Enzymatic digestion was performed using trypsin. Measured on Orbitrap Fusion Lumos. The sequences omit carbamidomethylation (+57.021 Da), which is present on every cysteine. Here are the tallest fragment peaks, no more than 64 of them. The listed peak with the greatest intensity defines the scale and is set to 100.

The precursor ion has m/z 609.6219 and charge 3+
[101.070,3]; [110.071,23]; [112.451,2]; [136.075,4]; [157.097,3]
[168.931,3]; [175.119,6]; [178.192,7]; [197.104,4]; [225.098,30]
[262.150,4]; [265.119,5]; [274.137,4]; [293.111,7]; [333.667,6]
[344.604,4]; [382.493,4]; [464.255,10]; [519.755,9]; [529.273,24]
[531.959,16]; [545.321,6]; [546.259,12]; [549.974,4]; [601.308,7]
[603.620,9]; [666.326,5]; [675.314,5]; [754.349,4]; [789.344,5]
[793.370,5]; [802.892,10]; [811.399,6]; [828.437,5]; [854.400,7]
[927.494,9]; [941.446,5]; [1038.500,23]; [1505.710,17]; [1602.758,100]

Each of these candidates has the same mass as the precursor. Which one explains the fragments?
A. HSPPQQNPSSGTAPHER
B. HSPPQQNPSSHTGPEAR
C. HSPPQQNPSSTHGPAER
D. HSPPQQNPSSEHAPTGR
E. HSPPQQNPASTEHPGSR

C, i.e. HSPPQQNPSSTHGPAER.

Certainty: 99%
Assignments: {"175.12": "y1", "529.27": "y5", "666.33": "y6", "333.67": "y6 2+", "854.40": "y8", "941.45": "y9", "1038.50": "y10", "519.76": "y10 2+", "1505.71": "y14", "1602.76": "y15", "225.10": "b2", "274.14": "b5 2+", "675.31": "b6", "793.37": "y15-NH3 2+", "197.10": "a2", "603.62": "precursor-H2O 3+", "101.07": "imm(Q)", "110.07": "imm(H)"}